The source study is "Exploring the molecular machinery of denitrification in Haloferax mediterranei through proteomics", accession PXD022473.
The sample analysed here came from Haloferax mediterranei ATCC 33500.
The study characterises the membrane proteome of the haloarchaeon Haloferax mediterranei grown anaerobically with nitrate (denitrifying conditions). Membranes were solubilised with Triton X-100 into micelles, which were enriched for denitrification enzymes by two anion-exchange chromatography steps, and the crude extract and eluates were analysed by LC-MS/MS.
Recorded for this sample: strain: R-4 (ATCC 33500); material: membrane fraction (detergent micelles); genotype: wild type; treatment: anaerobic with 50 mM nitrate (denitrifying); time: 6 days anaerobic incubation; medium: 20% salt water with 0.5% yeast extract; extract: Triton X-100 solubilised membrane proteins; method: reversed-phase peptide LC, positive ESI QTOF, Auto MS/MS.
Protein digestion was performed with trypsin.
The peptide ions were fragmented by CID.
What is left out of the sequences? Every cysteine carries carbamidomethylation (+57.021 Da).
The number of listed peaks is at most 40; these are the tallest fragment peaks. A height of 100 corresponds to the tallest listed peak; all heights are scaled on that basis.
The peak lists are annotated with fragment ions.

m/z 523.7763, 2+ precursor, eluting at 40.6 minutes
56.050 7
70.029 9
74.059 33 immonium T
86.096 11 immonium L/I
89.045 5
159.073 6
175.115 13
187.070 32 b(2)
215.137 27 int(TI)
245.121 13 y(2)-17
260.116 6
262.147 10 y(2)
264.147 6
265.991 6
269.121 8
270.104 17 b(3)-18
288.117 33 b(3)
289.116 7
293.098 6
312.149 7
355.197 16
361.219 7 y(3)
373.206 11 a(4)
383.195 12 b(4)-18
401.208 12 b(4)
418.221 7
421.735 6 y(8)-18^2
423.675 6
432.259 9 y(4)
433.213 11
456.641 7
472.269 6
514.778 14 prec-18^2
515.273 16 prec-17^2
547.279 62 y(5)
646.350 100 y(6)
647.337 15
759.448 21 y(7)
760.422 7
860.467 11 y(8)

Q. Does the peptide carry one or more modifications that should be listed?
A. No.

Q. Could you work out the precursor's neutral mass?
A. 1045.538 Da. Working: subtract the proton mass 1.00728 from the m/z, then multiply by 2.

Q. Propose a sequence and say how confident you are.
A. ADTIVDAVSR (confident, 99%)

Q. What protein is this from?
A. Large ribosomal subunit protein uL1 (rpl1P, I3R885), residues 2 to 11.

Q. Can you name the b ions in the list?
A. b2, b3 and b4.

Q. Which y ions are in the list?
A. y2, y3, y4, y5, y6, y7 and y8.